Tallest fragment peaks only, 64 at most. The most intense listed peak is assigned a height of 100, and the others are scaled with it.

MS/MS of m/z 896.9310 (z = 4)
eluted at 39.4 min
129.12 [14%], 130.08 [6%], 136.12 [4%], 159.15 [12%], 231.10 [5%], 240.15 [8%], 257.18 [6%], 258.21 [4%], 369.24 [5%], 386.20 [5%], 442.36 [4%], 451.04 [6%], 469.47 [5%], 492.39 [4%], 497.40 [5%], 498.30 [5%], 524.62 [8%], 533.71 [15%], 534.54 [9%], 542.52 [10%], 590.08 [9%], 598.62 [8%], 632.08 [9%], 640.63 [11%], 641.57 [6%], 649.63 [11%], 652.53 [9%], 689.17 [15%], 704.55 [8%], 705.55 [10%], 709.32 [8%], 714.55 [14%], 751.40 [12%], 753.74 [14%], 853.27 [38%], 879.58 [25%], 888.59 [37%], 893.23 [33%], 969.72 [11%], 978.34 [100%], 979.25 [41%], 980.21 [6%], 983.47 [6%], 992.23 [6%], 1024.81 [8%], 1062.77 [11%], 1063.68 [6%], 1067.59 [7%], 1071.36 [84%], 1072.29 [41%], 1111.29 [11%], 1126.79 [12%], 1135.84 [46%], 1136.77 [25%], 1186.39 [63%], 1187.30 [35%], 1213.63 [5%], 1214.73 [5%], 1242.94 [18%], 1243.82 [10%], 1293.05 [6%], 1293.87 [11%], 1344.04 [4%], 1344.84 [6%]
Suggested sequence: QQEEKQQTTLTEWYSAQENSFKPESQRQR
Estimated probability: 99%
Modified residues: none
Molecular formula: C152H234N46O55
Calculated mass: 3583.6928 Da
Precursor mass error: +0.6 ppm
Matched intensity: 54%
Backbone bonds with an ion: 14 of 28
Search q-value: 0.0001
Protein: 3'-5' RNA helicase YTHDC2 (YTHDC2, Q9H6S0)
Observed mass: 3583.695 Da
Residues whose order the peaks leave open: E4-Q7, Y14-S15, A16-Q17, S20-K22, P23-R29
Identified fragments: 129.12 = b2²⁺ | 136.12 = imm. Y | 159.15 = imm. W | 240.15 = b2-NH3 | 257.18 = b2 | 369.24 = b3-NH3 | 386.20 = b3 | 451.04 = y7²⁺ | 498.30 = b4-NH3 | 632.08 = y10²⁺ | 652.53 = y16³⁺ | 689.17 = y11²⁺ | 714.55 = y17³⁺ | 753.74 = y12²⁺ | 853.27 = y14²⁺ | 888.59 = b14-H2O²⁺ | 978.34 = y16²⁺ | 983.47 = b8-NH3 | 1071.36 = y17²⁺ | 1126.79 = y18-H2O²⁺ | 1135.84 = y18²⁺ | 1186.39 = y19²⁺ | 1242.94 = y20²⁺ | 1293.05 = y21²⁺ | 1344.04 = y22²⁺

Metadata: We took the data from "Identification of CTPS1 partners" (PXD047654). Organism(s): Homo sapiens. Sample conditions: strain: HEK293T; material: cells; extract: GFP-Trap immunoprecipitate, on-bead tryptic digest. Enzyme: trypsin. Fragmentation was carried out by HCD, with Orbitrap Fusion as the instrument. Fragment masses are of low resolution, good to about 0.5 m/z.